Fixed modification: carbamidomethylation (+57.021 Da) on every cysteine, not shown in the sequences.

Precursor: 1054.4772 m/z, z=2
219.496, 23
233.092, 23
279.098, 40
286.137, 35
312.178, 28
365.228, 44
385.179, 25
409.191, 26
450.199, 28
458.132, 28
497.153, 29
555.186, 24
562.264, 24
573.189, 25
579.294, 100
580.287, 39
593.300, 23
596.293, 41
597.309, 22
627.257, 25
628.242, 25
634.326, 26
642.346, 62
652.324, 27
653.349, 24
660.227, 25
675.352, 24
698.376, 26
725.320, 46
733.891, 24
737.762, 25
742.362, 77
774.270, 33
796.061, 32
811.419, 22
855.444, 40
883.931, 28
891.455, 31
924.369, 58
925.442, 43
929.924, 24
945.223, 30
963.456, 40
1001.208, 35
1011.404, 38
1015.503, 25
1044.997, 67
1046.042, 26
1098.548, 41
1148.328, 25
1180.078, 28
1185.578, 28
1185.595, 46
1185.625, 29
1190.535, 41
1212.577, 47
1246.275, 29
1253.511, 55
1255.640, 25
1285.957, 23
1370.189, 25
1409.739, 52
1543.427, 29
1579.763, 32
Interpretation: GFFNLYLQNSPEACDYGL
Confidence: very likely, 90%
Modifications: only the fixed ones; Calculated monoisotopic mass: 2106.9357 Da; Share of listed intensity explained: 20%; Backbone bonds with an ion: 5 of 17; Neutral mass: 2106.940 Da; Residues the ladder does not order: G1-L5, Q8-N9, P11-L18
Explained peaks:
924.369 y8
1011.404 y9
1253.511 y11
579.294 b5
742.362 b6
855.444 b7
562.264 b5-NH3
725.320 b6-NH3

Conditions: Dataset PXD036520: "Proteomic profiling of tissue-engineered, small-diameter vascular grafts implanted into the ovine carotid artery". Sample species: Ovis aries. Digestion protease: trypsin. Spectrometer: timsTOF Pro.